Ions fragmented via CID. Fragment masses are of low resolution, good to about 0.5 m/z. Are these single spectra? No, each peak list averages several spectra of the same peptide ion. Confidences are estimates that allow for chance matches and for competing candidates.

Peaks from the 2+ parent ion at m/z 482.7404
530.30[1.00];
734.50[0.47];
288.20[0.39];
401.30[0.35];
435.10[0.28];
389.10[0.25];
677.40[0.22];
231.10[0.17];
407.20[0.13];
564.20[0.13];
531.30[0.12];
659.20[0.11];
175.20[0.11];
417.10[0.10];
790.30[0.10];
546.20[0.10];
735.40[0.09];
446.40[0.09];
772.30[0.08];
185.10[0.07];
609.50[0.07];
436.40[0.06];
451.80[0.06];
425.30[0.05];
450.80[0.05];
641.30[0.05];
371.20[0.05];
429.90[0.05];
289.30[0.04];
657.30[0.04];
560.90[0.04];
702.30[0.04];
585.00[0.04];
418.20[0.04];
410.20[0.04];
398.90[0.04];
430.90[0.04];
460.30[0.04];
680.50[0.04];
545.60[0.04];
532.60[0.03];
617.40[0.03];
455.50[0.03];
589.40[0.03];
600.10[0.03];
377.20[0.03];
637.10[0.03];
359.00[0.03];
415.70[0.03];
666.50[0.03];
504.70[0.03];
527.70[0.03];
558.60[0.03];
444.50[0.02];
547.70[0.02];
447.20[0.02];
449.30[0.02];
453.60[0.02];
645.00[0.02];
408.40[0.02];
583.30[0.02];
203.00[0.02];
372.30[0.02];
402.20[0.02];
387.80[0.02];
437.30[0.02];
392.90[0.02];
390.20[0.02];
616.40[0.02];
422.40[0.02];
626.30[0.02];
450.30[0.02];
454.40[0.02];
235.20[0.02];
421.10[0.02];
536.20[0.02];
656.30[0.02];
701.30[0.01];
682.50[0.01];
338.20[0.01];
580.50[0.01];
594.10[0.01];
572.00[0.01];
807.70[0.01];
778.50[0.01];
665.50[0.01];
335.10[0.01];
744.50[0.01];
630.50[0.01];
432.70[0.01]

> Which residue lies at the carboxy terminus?
That is arginine (R).

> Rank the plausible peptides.
DDGFEILR
How sure: 99%
Runners-up: none

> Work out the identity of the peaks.
y1+ = 175.20; y2+ = 288.20; y3+ = 401.30; y4+ = 530.30; y5+ = 677.40; y6+ = 734.50; b2+ = 231.10; b4+ = 435.10; b5+ = 564.20; b7+ = 790.30; b4-H2O+ = 417.10; b5-H2O+ = 546.20; b6-H2O+ = 659.20; b7-H2O+ = 772.30; a2+ = 203.00; a4+ = 407.20; y3+ 13C = 402.20; b4-H2O+ 13C = 418.20; y4+ 13C = 531.30; y6+ 13C = 735.40

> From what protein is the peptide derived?
Uncharacterized protein C19G7.18c (SPBC19G7.18c, Q7Z995), residues 91 to 98.

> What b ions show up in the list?
b2, b4, b5 and b7.

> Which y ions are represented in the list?
y1, y2, y3, y4, y5 and y6.

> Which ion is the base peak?
m/z 530.30 is due to y4+, that is, the last 4 residues (EILR), charge 1+.